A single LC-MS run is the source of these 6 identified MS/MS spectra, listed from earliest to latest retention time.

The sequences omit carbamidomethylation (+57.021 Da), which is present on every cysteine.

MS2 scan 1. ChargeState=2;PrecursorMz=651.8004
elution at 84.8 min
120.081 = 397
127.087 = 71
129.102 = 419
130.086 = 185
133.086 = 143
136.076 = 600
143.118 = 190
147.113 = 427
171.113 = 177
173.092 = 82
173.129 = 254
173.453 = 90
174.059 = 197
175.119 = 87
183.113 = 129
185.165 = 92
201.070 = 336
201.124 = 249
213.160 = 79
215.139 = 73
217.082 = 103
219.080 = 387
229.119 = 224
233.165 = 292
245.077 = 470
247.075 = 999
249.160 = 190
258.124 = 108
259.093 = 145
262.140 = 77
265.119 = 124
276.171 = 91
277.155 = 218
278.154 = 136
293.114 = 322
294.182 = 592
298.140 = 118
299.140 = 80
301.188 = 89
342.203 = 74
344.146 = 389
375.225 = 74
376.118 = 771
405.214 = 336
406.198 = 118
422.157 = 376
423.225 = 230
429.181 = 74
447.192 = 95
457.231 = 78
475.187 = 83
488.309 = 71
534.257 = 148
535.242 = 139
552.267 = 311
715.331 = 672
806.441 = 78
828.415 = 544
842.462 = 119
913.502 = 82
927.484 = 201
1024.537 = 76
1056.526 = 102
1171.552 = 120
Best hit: MDEVIYEEFK [99%]
Peak identities:
147.113  y1
294.182  y2
423.225  y3
552.267  y4
715.331  y5
828.415  y6
927.484  y7
1056.526  y8
1171.552  y9
247.075  b2
376.118  b3
475.187  b4
129.102  y1-18
130.086  y1-17
276.171  y2-18
277.155  y2-17
405.214  y3-18
406.198  y3-17
534.257  y4-18
535.242  y4-17
219.080  a2
447.192  a4
185.165  internal VI-28
201.124  internal EV-28
213.160  internal VI
217.082  internal DE-28
229.119  internal EV
245.077  internal DE
259.093  internal EE
265.119  internal YE-28
293.114  internal YE
342.203  internal EVI
344.146  internal DEV
422.157  internal YEE
457.231  internal DEVI
120.081  imm(F)
136.076  imm(Y)

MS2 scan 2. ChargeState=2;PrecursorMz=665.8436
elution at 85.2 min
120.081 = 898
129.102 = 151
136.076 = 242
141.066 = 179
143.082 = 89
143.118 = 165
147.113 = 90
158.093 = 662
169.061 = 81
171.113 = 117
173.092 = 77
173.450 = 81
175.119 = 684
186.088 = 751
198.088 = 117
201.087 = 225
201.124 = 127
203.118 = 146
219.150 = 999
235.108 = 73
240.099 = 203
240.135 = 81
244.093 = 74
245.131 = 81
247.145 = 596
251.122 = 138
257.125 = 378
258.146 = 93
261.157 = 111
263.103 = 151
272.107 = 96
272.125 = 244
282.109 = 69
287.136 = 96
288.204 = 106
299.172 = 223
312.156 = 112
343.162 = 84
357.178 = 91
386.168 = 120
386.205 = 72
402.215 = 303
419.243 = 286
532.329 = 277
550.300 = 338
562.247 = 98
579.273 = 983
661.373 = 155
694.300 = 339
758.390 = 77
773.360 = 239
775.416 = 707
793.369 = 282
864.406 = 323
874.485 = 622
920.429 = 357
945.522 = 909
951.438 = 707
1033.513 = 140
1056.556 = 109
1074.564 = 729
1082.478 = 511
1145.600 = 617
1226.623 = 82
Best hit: NAAEAVNELMIR [99%]
Peak identities:
175.119  y1
288.204  y2
419.243  y3
532.329  y4
661.373  y5
775.416  y6
874.485  y7
945.522  y8
1074.564  y9
1145.600  y10
186.088  b2
257.125  b3
386.168  b4
402.215  y3-17
758.390  y6-17
1056.556  y9-18
169.061  b2-17
240.099  b3-17
158.093  a2
143.082  internal AA
143.118  internal AV-28
171.113  internal AV
173.092  internal AE-28
201.087  internal AE
244.093  internal NE
245.131  internal LM
272.125  internal AAE
343.162  internal VNE
357.178  internal NEL
Probable second peptide in the scan: VFMSAVDCPFR, 2+, precursor 664.81. Ions: b2 247.145, y4 579.273, y5 694.300, y6 793.369, y7 864.406, y8 951.438, y9 1082.478

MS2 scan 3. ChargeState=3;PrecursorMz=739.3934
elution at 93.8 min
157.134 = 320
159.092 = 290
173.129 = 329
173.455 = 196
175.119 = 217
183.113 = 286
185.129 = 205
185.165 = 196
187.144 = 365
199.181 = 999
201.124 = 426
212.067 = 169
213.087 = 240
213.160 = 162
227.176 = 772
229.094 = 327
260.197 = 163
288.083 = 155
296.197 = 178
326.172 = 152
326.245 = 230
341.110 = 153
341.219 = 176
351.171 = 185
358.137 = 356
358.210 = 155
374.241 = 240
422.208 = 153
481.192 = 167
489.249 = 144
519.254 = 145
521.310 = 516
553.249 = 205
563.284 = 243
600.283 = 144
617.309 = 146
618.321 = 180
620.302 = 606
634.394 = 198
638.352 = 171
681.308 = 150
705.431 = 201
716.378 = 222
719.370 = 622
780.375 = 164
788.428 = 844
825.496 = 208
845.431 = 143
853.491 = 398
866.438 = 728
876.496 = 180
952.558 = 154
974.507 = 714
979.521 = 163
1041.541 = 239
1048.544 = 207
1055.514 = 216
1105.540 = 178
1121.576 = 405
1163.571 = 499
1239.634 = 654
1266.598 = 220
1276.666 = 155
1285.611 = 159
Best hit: LIVVNSLKDEPDIVQMAGM(+15.99)K [90%]
Peak identities:
351.171  y3
422.208  y4
553.249  y5
681.308  y6
780.375  y7
1105.540  y10
227.176  b2
326.245  b3
358.210  y4-64
489.249  y5-64
617.309  y6-64
716.378  y7-64
1041.541  y10-64
1285.611  y12-64
199.181  a2
Probable second peptide in the scan: AIGDRVQIVGDDLFVTNTER, 3+, precursor 740.06. Ions: y1 175.119, b2 185.129, y4 519.254, y5 620.302, y6 719.370, b8 853.491, y7 866.438, b9 952.558, y8 979.521, b12 1239.634, y11 1266.598

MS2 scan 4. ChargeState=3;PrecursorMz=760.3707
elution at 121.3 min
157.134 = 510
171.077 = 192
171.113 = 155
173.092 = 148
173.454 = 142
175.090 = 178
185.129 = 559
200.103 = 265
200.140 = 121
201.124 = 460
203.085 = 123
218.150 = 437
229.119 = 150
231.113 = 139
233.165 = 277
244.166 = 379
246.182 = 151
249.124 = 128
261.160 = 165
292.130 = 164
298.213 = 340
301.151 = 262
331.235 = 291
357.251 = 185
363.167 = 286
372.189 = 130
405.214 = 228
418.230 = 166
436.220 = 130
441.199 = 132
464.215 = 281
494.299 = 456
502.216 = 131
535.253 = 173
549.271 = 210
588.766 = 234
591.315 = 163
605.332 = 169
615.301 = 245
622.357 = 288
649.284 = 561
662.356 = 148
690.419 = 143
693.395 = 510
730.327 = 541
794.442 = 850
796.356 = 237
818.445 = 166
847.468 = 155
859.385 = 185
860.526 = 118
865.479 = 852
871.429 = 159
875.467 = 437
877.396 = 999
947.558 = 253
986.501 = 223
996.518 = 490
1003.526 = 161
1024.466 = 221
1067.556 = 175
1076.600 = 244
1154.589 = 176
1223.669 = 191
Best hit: DIKEEDFFTSAMATAQYIAK [99%]
Peak identities:
218.150  y2
331.235  y3
494.299  y4
622.357  y5
693.395  y6
794.442  y7
865.479  y8
996.518  y9
1067.556  y10
1154.589  y11
229.119  b2
615.301  b5
730.327  b6
877.396  b7
1024.466  b8
200.140  y2-18
605.332  y5-17
847.468  y8-18
859.385  b7-18
201.124  a2
157.134  internal IA-28
173.092  internal AT
175.090  internal AM-28
185.129  internal IA
200.103  internal AQ
203.085  internal AM
231.113  internal FT-18
249.124  internal FT
292.130  internal QY
301.151  internal TAQ
363.167  internal AQY
372.189  internal ATAQ
405.214  internal QYI
464.215  internal TAQY
502.216  internal KEED

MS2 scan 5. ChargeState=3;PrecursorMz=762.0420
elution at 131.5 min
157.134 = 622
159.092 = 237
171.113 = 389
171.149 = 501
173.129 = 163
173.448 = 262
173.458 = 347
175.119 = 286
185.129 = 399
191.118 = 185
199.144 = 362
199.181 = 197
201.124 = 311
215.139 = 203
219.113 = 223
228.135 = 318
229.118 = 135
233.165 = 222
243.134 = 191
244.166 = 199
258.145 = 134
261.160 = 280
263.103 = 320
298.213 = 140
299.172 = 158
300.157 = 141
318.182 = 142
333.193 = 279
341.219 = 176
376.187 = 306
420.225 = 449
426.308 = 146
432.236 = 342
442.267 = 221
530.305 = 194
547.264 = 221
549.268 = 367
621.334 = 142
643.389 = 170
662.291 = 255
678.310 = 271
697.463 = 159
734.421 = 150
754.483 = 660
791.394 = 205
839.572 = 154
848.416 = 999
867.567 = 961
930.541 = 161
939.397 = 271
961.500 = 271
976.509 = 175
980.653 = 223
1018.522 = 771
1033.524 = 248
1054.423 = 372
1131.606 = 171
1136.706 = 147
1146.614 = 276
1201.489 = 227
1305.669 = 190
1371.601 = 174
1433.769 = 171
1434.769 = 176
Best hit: AIITNGLMVGLFDNYDDWAR [99%]
Peak identities:
175.119  y1
432.236  y3
547.264  y4
662.291  y5
939.397  y7
1054.423  y8
1201.489  y9
1371.601  y11
185.129  b2
298.213  b3
157.134  a2
159.092  imm(W)

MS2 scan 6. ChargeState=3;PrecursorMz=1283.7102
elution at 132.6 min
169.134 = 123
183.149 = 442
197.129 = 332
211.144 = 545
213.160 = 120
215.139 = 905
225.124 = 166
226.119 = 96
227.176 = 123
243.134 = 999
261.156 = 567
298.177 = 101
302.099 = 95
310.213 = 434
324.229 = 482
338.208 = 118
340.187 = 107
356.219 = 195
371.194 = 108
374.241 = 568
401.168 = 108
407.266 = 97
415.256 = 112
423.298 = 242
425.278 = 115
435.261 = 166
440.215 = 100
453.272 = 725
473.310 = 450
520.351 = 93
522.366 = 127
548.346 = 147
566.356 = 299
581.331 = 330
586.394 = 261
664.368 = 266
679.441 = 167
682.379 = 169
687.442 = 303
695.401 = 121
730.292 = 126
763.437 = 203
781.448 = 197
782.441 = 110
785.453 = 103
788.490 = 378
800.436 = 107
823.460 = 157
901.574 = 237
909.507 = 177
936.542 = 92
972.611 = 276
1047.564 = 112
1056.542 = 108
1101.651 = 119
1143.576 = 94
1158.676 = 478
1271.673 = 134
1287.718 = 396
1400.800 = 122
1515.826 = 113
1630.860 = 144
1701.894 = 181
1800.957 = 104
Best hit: ELLPLLEQTVQM(+15.99)SKPVLIVADDIEGEALTTLVINK [99%]
Peak identities:
261.156  y2
374.241  y3
473.310  y4
586.394  y5
687.442  y6
788.490  y7
901.574  y8
972.611  y9
1101.651  y10
1158.676  y11
1287.718  y12
1400.800  y13
1515.826  y14
1630.860  y15
1701.894  y16
1800.957  y17
243.134  b2
356.219  b3
453.272  b4
566.356  b5
679.441  b6
936.542  b8
225.124  b2-18
338.208  b3-18
435.261  b4-18
548.346  b5-18
215.139  a2
425.278  a4
169.134  internal PV-28
183.149  internal LP-28
197.129  internal PV
211.144  internal LP
213.160  internal VL
227.176  internal LL
302.099  internal ADD
310.213  internal PVL
324.229  internal LLP
371.194  internal LEQ
401.168  internal VADD
415.256  internal TTLV
423.298  internal PVLI
522.366  internal PVLIV
581.331  internal PLLEQ
682.379  internal PLLEQT

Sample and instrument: Source species: Fusobacterium nucleatum subsp. nucleatum ATCC 23726. The study maps transcript 5' and 3' ends in Fusobacterium nucleatum and characterises FoxJ, a sigma E-dependent small RNA. Proteomics compared cells overexpressing FoxJ from a plasmid with empty-plasmid controls, by analysis of an excised SDS gel band and by label-free total proteome analysis. Gel band excision with in-gel trypsin digestion, or reduction/alkylation, acetone precipitation, Lys-C/trypsin digestion of total protein; nanoLC-MS/MS on Orbitrap Fusion ETD with EASY-nLC 1000; MaxQuant label-free quantification. The sample: strain: ATCC 23726; material: cells; genome: NZ_CP028109.1. The protein sample was treated with trypsin for digestion. Precursors were fragmented using HCD; instrument: Orbitrap Fusion.